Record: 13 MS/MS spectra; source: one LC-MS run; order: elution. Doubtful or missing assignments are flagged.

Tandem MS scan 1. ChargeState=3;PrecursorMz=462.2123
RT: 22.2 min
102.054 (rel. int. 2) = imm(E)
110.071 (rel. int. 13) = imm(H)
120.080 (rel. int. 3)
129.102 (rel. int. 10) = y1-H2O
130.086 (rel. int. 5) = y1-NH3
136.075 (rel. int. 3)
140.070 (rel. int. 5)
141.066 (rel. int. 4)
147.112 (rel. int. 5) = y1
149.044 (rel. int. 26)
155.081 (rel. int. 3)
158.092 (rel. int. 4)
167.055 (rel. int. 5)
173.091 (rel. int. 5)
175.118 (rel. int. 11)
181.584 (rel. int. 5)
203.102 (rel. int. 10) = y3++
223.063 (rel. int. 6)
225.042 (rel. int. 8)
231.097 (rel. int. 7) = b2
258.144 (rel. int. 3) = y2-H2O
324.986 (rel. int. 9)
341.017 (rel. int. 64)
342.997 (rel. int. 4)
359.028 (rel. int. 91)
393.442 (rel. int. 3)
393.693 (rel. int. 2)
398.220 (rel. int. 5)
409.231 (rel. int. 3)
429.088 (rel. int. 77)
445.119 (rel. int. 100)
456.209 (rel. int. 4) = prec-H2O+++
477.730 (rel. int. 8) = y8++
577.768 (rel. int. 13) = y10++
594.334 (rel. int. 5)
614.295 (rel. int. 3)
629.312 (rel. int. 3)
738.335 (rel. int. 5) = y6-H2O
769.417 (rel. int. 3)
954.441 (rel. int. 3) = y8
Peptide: TEAEPTHVN(+0.98)EEK
ID confidence: tentative
Other possibilities: none in contention

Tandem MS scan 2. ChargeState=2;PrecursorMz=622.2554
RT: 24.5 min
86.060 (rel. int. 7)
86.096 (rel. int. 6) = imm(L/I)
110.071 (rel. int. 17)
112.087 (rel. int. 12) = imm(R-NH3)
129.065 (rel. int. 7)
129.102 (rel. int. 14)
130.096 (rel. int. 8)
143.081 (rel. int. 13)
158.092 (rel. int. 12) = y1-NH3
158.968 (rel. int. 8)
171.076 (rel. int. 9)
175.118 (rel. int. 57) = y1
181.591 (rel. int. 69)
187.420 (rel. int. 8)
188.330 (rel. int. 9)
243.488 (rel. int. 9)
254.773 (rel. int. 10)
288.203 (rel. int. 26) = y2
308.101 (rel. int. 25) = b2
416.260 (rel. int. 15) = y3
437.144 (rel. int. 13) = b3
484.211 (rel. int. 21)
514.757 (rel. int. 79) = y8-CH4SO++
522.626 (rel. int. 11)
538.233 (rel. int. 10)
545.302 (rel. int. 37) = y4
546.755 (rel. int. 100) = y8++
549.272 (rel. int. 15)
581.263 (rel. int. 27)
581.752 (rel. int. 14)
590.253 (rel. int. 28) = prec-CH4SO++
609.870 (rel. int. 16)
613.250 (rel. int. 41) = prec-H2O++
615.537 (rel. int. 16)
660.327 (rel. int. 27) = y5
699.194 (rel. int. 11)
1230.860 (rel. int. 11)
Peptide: C(+47.98)REM(+15.99)DEQIR
ID confidence: fairly confident
Other possibilities: none in contention
Calculated mass: 1242.4969 Da
Precursor mass error: -0.5 ppm
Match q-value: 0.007

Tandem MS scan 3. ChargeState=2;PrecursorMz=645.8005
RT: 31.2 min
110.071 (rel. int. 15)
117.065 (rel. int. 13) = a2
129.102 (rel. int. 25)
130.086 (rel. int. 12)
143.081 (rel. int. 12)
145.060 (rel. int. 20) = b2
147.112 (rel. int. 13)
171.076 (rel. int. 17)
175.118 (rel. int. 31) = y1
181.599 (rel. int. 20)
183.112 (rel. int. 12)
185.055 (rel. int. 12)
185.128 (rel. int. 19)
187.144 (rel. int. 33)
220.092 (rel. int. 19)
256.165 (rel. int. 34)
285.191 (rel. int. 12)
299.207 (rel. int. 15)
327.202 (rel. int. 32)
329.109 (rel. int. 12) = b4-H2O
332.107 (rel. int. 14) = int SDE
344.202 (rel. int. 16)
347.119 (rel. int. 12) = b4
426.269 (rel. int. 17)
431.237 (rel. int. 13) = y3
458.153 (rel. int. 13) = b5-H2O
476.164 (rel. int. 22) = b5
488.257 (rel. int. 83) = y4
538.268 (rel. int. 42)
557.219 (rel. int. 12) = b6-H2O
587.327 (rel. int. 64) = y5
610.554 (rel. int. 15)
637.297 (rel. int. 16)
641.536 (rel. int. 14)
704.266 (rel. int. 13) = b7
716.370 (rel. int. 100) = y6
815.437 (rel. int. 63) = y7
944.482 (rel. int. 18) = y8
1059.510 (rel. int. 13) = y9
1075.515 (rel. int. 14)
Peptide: SGSDEVQ(+0.98)VGQQR
ID confidence: confident
Other possibilities: none in contention
Calculated mass: 1289.5848 Da
Precursor mass error: +1.3 ppm
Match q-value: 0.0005

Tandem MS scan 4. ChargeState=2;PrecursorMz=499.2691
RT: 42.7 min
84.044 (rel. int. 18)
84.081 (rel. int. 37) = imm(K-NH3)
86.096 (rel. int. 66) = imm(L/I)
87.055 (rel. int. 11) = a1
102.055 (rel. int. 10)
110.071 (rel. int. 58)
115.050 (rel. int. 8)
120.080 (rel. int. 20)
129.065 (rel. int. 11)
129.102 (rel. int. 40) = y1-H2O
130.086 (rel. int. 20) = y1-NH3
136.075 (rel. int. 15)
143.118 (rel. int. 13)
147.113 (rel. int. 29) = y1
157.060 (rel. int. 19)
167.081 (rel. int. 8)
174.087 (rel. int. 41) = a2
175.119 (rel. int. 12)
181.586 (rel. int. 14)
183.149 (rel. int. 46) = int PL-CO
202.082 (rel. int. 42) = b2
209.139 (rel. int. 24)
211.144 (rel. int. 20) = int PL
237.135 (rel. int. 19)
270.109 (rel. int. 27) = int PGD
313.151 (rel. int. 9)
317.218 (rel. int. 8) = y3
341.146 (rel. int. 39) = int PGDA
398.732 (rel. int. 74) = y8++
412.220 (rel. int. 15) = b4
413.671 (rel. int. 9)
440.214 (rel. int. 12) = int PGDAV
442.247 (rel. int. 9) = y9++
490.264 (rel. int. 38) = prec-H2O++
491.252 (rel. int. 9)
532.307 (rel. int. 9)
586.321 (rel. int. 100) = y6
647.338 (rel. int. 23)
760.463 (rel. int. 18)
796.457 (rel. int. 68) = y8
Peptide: NSPLPGDAVK
ID confidence: confident
Other possibilities: none in contention
Calculated mass: 996.5240 Da
Precursor mass error: -0.4 ppm
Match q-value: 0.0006

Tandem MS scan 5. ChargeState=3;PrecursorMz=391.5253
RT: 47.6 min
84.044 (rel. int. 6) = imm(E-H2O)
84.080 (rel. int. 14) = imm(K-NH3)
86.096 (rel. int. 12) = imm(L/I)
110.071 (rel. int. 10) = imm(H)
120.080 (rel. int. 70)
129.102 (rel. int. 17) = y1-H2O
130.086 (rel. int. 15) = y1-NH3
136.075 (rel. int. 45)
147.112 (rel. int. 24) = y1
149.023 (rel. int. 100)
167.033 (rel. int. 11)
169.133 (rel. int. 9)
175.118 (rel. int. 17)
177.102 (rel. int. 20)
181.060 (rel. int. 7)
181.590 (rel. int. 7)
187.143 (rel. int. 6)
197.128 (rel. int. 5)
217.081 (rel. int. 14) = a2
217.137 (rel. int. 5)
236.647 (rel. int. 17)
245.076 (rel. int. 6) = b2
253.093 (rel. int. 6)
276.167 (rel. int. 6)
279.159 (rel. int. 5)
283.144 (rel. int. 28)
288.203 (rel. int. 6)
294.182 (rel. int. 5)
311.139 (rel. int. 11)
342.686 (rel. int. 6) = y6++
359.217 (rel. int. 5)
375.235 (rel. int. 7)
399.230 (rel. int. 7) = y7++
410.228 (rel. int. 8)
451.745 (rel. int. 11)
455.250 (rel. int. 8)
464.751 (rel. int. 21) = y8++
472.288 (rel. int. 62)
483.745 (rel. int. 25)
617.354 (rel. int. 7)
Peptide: DEMLTHDIAK
ID confidence: leaning
Other possibilities: none in contention

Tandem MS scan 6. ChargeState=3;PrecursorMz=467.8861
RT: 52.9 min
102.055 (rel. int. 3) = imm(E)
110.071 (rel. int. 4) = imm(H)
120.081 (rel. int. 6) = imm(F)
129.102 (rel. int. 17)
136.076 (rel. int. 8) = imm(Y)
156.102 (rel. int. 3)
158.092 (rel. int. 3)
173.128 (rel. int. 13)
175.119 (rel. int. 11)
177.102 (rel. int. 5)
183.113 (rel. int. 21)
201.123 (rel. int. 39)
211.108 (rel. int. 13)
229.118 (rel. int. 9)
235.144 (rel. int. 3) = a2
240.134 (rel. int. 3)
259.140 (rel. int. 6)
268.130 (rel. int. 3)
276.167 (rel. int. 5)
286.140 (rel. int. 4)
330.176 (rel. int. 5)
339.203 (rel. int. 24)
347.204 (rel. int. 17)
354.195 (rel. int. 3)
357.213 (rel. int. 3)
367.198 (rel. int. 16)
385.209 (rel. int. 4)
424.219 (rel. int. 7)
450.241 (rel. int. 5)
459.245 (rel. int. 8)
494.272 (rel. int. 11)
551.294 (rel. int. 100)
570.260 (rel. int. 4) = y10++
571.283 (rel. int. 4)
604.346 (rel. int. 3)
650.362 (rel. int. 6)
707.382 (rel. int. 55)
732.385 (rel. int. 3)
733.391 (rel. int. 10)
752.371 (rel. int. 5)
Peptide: YVSHFETEGPHV
ID confidence: tentative
Other possibilities: none in contention

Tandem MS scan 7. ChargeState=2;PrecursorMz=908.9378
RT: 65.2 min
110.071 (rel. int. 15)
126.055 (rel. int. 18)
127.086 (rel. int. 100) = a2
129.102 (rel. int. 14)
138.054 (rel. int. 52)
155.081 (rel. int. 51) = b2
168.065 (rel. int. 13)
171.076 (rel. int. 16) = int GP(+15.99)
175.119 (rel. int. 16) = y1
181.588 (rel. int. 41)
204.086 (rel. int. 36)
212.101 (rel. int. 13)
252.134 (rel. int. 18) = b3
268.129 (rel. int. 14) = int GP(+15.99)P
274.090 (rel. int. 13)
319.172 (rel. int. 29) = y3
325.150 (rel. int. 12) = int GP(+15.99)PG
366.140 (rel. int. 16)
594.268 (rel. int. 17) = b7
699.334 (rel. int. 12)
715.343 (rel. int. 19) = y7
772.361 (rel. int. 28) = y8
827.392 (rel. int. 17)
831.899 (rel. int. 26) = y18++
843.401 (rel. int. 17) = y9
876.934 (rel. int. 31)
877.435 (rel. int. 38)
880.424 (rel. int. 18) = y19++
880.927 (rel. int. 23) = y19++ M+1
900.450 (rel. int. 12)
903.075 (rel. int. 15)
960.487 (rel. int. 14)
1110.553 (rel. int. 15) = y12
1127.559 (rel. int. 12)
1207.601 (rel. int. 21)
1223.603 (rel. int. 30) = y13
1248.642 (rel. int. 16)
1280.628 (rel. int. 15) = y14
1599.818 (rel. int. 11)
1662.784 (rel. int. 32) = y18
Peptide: GPPGPMGP(+15.99)PGLAGPP(+15.99)GESGR
ID confidence: tentative
Other possibilities: GPPGPMGPP(+15.99)GLAGPP(+15.99)GESGR [doubtful]; GPP(+15.99)GPMGPPGLAGPP(+15.99)GESGR [doubtful]
Same sequence; the site is what is uncertain.

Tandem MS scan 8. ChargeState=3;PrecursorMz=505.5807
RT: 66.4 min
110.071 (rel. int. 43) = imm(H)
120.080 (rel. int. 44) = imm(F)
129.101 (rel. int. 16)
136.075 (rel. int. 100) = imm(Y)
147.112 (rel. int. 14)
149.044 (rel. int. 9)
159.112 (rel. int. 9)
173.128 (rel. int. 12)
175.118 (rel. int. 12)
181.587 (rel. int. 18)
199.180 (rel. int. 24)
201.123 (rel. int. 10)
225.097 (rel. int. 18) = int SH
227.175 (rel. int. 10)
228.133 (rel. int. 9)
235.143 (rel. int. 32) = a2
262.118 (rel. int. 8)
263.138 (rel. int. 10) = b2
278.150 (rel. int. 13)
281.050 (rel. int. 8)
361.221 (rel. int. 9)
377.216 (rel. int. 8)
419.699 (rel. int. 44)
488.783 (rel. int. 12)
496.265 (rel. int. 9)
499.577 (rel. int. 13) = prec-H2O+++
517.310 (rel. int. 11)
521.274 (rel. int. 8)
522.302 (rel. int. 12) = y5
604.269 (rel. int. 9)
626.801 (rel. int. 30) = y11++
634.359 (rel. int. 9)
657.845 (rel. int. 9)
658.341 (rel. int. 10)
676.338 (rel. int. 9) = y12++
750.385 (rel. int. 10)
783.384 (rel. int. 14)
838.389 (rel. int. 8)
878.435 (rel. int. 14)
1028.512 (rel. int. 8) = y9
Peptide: YVSHFETEGPHVL
ID confidence: leaning
Other possibilities: none in contention

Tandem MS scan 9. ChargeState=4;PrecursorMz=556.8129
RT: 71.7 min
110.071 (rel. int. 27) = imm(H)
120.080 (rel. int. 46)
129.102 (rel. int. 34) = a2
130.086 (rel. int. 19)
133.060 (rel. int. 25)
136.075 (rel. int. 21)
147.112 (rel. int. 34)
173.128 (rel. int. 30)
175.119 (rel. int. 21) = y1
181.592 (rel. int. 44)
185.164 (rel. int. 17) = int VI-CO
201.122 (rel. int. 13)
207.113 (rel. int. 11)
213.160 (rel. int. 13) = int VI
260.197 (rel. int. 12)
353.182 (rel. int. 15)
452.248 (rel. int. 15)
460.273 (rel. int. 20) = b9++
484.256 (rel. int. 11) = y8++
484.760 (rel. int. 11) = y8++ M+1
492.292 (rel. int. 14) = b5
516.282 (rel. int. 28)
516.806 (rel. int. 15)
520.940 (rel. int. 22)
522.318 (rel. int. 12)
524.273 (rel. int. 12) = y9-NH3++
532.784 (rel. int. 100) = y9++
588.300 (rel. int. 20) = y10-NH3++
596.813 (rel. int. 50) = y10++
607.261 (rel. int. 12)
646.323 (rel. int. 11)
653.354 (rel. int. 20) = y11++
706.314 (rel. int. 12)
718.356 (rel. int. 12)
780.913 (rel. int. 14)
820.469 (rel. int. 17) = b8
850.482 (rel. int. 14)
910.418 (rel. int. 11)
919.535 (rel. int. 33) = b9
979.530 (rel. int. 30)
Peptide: GVVHVITNVLQPPANRPQER
ID confidence: fairly confident
Other possibilities: none in contention
Calculated mass: 2223.2236 Da
Precursor mass error: -0.5 ppm
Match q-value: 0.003

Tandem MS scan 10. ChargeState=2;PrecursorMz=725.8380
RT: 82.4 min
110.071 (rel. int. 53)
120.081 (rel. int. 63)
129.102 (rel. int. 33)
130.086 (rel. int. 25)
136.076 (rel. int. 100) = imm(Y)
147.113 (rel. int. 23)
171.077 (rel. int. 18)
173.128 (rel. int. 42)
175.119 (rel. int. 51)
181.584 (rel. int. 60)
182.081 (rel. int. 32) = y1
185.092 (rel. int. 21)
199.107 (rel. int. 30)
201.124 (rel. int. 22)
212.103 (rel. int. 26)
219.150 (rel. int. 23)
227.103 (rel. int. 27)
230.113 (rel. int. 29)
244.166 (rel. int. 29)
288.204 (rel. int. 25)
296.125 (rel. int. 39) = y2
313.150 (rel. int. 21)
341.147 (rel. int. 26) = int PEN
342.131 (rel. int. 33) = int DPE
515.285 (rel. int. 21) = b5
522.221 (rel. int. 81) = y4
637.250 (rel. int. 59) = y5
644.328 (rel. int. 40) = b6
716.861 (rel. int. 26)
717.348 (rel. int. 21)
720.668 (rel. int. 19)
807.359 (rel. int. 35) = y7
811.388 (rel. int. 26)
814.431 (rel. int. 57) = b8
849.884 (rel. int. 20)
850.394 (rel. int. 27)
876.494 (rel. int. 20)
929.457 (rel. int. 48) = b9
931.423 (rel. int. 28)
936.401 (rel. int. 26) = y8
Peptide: ITQTAEGLDPENY
ID confidence: confident
Other possibilities: none in contention
Calculated mass: 1449.6624 Da
Precursor mass error: -0.6 ppm
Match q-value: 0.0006

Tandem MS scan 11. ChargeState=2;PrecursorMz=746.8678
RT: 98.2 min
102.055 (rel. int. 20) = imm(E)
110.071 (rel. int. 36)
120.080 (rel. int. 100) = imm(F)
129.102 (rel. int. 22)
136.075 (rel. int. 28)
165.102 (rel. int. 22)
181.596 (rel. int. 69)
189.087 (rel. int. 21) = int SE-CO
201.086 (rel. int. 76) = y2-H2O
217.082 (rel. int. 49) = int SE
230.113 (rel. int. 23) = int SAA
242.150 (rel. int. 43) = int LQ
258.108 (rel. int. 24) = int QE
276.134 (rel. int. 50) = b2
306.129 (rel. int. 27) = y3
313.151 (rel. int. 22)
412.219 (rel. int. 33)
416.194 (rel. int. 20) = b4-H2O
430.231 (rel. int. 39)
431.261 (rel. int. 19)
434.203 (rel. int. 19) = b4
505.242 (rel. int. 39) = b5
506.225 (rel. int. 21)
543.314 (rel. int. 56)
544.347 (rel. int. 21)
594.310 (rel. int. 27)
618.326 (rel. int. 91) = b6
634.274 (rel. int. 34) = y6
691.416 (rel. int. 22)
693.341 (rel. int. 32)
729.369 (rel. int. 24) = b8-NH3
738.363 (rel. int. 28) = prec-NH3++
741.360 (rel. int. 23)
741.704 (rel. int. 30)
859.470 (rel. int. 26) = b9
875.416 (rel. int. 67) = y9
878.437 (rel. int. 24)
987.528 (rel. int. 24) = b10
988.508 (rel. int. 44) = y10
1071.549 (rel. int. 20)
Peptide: FQSAAIGALQEASEA
ID confidence: confident
Other possibilities: none in contention
Calculated mass: 1491.7205 Da
Precursor mass error: +0.3 ppm
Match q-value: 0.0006

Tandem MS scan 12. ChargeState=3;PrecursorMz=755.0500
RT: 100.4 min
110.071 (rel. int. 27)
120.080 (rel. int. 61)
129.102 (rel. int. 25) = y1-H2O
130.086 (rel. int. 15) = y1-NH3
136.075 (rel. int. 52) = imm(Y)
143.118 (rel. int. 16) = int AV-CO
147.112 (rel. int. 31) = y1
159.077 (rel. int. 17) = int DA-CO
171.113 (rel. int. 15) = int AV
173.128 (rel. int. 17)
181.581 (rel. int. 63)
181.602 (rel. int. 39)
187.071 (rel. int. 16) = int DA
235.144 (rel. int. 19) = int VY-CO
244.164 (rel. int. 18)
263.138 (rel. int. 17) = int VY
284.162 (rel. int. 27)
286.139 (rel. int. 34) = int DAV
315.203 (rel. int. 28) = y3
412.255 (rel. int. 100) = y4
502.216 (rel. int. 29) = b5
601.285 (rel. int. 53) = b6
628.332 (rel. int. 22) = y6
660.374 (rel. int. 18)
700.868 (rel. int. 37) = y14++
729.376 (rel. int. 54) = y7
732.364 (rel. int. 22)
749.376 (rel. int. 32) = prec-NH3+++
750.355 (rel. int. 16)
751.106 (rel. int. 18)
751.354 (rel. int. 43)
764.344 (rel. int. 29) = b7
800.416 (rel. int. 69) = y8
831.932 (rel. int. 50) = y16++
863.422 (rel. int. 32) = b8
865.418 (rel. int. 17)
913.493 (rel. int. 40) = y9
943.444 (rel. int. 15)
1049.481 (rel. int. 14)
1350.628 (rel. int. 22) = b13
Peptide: SDIDAVYVTTN(+0.98)GIIATSEPPAK
ID confidence: fairly confident
Other possibilities: none in contention
Calculated mass: 2262.1267 Da
Precursor mass error: +0.6 ppm
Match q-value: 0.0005

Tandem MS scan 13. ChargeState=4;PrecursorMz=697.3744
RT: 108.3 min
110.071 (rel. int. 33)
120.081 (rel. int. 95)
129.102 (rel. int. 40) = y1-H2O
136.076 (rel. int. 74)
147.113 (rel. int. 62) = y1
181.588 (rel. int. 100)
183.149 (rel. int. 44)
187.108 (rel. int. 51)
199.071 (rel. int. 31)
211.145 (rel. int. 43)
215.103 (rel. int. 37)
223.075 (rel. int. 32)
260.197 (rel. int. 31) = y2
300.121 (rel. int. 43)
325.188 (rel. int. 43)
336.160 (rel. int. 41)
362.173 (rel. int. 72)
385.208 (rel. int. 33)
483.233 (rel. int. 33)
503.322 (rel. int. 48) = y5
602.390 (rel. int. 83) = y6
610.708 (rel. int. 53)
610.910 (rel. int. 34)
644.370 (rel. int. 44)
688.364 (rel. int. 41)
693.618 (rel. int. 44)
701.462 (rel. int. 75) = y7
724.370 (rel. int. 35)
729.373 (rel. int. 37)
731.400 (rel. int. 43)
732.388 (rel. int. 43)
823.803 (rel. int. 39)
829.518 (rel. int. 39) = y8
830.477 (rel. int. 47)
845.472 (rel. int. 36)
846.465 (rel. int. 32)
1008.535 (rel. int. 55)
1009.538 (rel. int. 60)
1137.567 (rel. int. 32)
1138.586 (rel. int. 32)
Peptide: SDTQRDTTPLNVLC(+57.02)SPGIQVVSVGIK picked at isotope +2
ID confidence: tentative
Other possibilities: none in contention

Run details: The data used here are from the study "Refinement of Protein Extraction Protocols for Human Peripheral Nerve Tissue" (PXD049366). The biological source of the sample is Homo sapiens. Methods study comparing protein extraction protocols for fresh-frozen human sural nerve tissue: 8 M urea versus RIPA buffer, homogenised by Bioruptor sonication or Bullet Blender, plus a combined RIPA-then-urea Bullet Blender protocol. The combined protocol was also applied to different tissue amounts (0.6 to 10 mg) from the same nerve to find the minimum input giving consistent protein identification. Recorded for this sample: material: sural nerve tissue, fresh frozen; extract: RIPA buffer then 8 M urea, Bullet Blender; dose: 4700 µg tissue. Enzyme: trypsin. Which instrument and fragmentation? Orbitrap Eclipse and HCD.